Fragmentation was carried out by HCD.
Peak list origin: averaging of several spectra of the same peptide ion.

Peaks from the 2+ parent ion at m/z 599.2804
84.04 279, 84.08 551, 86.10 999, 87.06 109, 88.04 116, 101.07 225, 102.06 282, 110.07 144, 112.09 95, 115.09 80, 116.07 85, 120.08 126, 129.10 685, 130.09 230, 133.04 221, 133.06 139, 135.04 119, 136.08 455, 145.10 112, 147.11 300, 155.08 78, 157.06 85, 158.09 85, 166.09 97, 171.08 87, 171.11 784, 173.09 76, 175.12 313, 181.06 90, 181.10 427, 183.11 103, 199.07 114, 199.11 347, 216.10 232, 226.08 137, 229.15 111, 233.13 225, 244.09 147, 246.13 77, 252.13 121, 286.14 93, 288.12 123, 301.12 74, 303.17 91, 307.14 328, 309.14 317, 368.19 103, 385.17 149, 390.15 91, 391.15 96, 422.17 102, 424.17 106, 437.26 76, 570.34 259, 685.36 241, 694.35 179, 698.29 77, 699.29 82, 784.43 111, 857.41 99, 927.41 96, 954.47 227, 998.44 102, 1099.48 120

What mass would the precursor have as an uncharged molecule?
Neutral mass: 1196.546 Da; formula: (m/z − 1.00728) × 2.

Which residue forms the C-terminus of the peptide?
Arginine, symbol R.

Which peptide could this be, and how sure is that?
NEPYQEYVR
ID confidence: secure

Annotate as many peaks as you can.
imm Y: 136.08
y1: 175.12
imm E: 102.06
imm E-18: 84.04
a2: 216.10
y7: 954.47
imm Q: 101.07
y5: 694.35
b2: 244.09
b2-18: 226.08
a1: 87.06
y6: 857.41
imm R-17: 112.09
y1-17: 158.09